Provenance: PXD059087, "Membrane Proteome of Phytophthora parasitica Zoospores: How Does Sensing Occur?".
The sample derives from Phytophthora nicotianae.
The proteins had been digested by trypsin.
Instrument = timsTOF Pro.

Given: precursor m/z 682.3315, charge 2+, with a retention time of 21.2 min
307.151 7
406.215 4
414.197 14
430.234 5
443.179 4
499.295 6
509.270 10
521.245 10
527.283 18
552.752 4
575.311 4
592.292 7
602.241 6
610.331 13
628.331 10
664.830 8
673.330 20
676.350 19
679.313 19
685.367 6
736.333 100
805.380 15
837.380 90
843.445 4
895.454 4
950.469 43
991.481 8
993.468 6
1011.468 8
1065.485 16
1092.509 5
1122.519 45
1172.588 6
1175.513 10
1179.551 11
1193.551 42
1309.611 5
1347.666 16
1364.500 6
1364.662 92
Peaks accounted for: 406.215 -> y3 +VC[Carbamidomethyl]K; 521.245 -> y4 +D; 679.313 -> y6 +SA; 736.333 -> y7 +G; 837.380 -> y8 +T; 950.469 -> y9 +L; 1065.485 -> y10 +D; 1122.519 -> y11 +G; 1193.551 -> y12 +A; 414.197 -> b5; 527.283 -> b6 +L; 628.331 -> b7 +T; 552.752 -> y11-H2O^2; 509.270 -> b6-H2O; 610.331 -> b7-H2O; 673.330 -> precursor-H2O^2
Best match: GLAGDLTGSADVC[Carbamidomethyl]K
Match confidence: low
Alternative assignments: GLAGDITGSADVC[Carbamidomethyl]K [low]
I/L variants: identical fragment masses.